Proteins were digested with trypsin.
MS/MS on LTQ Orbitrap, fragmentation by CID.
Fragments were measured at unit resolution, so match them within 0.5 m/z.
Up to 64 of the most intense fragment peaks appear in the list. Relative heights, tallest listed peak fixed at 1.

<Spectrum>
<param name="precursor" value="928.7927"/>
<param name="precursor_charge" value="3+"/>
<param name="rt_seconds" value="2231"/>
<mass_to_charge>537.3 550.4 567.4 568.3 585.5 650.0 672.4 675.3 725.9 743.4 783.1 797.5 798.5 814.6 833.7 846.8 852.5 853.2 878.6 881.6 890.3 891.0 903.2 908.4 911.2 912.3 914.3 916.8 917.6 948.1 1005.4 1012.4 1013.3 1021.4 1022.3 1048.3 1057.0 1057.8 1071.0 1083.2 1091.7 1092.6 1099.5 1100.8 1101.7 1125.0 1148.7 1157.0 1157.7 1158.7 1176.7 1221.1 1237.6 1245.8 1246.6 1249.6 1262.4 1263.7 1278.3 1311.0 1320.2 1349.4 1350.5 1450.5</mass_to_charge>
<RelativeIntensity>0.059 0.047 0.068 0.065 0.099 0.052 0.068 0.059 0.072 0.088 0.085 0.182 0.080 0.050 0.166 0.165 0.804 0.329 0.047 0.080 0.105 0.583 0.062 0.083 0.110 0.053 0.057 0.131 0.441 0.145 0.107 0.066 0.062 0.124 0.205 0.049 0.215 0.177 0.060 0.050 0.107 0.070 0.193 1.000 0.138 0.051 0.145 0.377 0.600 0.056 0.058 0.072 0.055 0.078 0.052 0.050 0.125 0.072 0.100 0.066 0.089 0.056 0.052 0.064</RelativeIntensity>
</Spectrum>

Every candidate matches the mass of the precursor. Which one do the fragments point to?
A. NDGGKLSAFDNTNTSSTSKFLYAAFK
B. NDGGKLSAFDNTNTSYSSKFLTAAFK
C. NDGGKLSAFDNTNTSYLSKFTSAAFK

NDGGKLSAFDNTNTSYSSKFLTAAFK, labeled B.

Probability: 0.99
Ion assignments:
ion	m/z
y(5)	537.3
b(6)	585.5
b(7)	672.4
y(13)++	725.9
b(8)	743.4
y(14)++	783.1
y(7)	797.5
y(7) 13C	798.5
y(15)++ or y(23)+++	833.7
y(24)+++	852.5
b(9) or y(16)++	890.3
y(8)-NH3	908.4
y(17)++	948.1
b(10)	1005.4
y(18)++	1021.4
y(19)++	1057.0
y(10)	1099.5
y(20)++	1100.8
y(21)++	1157.0
y(22)++	1221.1
y(23)++	1249.6
y(11)	1262.4
y(24)++	1278.3
y(13)	1450.5